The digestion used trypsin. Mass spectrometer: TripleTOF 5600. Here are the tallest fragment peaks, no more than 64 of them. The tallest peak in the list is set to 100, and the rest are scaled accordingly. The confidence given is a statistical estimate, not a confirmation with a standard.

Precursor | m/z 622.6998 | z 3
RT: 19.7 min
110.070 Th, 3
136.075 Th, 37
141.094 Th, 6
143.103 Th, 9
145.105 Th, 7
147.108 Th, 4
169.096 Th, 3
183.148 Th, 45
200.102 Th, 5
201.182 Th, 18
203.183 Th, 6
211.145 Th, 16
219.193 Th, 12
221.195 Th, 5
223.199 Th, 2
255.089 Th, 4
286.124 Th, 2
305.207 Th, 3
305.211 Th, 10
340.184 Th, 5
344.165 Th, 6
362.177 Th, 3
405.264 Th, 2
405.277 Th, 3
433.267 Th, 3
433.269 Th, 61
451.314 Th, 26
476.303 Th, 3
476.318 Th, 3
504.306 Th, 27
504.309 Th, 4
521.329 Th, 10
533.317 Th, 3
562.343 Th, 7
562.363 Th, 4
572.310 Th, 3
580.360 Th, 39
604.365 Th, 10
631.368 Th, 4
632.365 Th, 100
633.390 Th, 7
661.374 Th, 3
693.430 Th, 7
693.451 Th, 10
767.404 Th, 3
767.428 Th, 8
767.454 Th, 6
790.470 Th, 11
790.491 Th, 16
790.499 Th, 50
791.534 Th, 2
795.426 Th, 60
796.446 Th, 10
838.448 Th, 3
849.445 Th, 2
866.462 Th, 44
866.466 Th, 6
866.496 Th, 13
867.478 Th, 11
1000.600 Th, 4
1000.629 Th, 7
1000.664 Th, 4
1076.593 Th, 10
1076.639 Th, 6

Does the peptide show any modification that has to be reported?
Affirmative: an iTRAQ 8-plex tag on the N-terminus and an iTRAQ 8-plex tag on K11.

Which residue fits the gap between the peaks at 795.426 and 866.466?
Subtraction gives 71.040, which matches the residue mass of alanine (A) (71.037).

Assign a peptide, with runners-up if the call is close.
(itraq8)-QAQYAPLPIEK(itraq8)
Conf.: 0.99
Other candidates: -

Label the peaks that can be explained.
136.075: immonium Y; 169.096: internal-AP; 183.148: internal-PL-28; 200.102: internal-AQ; 211.145: internal-PL; 305.211: whole tag; 340.184: internal-PIE; 405.277: a1; 433.269: b1; 451.314: y1; 476.318: a2; 504.309: b2; 562.343: y2-18; 580.360: y2; 604.365: a3; 632.365: b3; 693.451: y3; 767.428: a4; 790.499: y4; 795.426: b4; 849.445: b5-17; 866.466: b5; 1000.629: y6; 1076.593: b7

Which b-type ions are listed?
b1, b2, b3, b4, b5 and b7.

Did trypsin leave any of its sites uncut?
No missed sites.